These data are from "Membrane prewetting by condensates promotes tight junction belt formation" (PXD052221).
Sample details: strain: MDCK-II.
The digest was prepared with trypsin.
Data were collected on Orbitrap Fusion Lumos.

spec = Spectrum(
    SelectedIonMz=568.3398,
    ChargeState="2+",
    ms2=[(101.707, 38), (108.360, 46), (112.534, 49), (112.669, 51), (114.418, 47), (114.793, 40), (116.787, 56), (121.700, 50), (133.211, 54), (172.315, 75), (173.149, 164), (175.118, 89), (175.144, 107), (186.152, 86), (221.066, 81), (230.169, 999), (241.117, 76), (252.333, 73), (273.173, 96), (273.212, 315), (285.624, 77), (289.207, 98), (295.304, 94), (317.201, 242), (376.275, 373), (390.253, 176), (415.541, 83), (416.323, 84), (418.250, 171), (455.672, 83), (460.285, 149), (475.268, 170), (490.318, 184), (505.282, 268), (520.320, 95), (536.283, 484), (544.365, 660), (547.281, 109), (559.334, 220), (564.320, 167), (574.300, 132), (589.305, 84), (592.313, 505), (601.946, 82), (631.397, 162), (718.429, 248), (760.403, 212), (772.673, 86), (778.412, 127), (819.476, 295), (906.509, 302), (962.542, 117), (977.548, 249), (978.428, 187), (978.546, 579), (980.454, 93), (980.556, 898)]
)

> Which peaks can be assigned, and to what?
230.169: cleaved tag, 289.207: a1, 317.201: b1, 376.275: y1, 390.253: a2, 418.250: b2, 505.282: b3, 544.365: y3, 559.334: precursor-H2O^2, 564.320: a4, 574.300: b4-H2O, 592.313: b4, 631.397: y4, 718.429: y5, 760.403: b6, 819.476: y6

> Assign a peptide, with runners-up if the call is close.
[TMT6plex]-STSSPAK[TMT6plex] (very likely)

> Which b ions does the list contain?
b1, b2, b3, b4 and b6.

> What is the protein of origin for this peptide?
Ribosomal RNA processing 12 homolog (RRP12, A0A8C0RRM1), residues 828 to 834.

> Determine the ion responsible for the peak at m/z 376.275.
You are looking at y1 at m/z 376.275, which corresponds to the last residue (K), charge 1+.

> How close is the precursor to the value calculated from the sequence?
Against the calculated m/z of 568.3398, the error is 0.0 ppm.